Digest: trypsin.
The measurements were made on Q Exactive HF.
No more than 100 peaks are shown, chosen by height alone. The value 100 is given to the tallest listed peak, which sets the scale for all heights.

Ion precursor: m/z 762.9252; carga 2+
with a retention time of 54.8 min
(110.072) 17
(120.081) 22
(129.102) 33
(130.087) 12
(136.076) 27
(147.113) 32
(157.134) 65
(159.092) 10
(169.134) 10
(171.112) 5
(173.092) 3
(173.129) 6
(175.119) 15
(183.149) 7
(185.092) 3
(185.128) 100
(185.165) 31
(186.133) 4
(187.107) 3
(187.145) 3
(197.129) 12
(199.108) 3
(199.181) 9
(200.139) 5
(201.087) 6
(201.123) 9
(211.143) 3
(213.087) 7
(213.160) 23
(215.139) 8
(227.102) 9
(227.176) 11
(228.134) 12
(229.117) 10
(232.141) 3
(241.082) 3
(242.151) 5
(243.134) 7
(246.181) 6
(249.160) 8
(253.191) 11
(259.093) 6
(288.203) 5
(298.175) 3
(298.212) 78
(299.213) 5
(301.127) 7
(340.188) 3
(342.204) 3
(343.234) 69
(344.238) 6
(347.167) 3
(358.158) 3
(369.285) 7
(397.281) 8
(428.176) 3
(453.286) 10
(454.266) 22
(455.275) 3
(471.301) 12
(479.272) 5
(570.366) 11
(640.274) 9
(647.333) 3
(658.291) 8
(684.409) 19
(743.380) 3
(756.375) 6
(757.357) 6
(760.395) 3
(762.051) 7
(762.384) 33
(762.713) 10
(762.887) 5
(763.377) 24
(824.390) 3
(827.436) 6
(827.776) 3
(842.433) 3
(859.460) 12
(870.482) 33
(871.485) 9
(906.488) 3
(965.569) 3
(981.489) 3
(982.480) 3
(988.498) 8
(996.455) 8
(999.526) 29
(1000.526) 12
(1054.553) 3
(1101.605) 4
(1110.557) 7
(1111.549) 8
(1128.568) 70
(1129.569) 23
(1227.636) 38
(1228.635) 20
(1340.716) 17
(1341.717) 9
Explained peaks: 147.113 y1 +K; 246.181 y2 +V; 343.234 y3 +P; 570.366 y5 +VQ; 684.409 y6 +N; 870.482 y7 +W; 999.526 y8 +E; 1128.568 y9 +E; 1227.636 y10 +V; 1340.716 y11 +L; 185.128 b2 +AI; 298.212 b3 +L; 397.281 b4 +V; 1054.553 b9; 129.102 y1-H2O; 130.087 y1-NH3; 454.266 y4-NH3; 1110.557 y9-H2O; 1111.549 y9-NH3; 157.134 a2; 369.285 a4; 169.134 int PV-CO; 185.165 int LV-CO; 197.129 int PV; 199.181 int IL-CO; 200.139 int VQ-CO; 201.123 int VE-CO; 213.160 int LV; 227.176 int IL; 228.134 int VQ; 229.117 int VE; 241.082 int EE-H2O; 259.093 int EE; 301.127 int WN; 342.204 int LVE; 358.158 int VEE; 159.092 imm W; 186.133 b2 isotope; 299.213 b3 isotope; 344.238 y3 isotope; 871.485 y7 isotope; 1000.526 y8 isotope; 1129.569 y9 isotope; 1228.635 y10 isotope; 1341.717 y11 isotope
Potential peptides:
1. AILVEEWNVQPVK: 99%
Calculated monoisotopic mass: 1523.8348 Da
Precursor error: +0.7 ppm
Bonds covered: 11 of 12
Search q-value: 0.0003
Residues whose order the peaks leave open: A1-I2